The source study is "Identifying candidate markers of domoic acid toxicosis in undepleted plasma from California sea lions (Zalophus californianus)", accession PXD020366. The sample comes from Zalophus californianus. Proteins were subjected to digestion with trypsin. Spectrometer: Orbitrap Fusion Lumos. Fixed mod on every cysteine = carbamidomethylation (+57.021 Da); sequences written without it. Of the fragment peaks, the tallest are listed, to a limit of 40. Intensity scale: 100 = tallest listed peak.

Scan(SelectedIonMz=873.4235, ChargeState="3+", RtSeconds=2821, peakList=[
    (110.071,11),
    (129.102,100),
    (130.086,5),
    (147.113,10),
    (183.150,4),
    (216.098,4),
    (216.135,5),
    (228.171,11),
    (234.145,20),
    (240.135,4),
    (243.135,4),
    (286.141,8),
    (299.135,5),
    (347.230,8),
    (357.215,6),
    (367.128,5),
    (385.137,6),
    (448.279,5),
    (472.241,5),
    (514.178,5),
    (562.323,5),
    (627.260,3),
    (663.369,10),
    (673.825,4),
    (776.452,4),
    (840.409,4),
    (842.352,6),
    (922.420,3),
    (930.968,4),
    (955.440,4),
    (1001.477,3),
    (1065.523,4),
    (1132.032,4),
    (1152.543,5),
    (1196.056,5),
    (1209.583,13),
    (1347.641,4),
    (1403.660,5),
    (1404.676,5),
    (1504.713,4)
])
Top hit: VKEDGTELELTGHGSCEITNTLSK, probability 99%
Calculated mass: 2617.2541 Da
Mass error: -2.1 ppm
Backbone bonds with an ion: 17 of 23
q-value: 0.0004
From protein: Pregnancy zone protein-like isoform X1 (LOC113922136, A0A6J2D000)
Position in protein: 324-347
Organism: Zalophus californianus
Precursor neutral mass: 2617.249 Da
Residues the ladder does not order: G5-E9, G14-S15, C16-E17
Assignments: 110.071 [immonium H]; 129.102 [y1-H2O]; 130.086 [y1-NH3]; 147.113 [y1]; 216.098 [internal TN]; 216.135 [y2-H2O]; 228.171 [b2]; 234.145 [y2]; 243.135 [internal EL]; 347.230 [y3]; 357.215 [b3]; 448.279 [y4]; 472.241 [b4]; 562.323 [y5]; 663.369 [y6]; 673.825 [y12^2]; 776.452 [y7]; 840.409 [y23^3]; 1001.477 [b9]; 1065.523 [y9]; 1196.056 [y22^2]; 1209.583 [y11]; 1403.660 [y13]; 1504.713 [y14]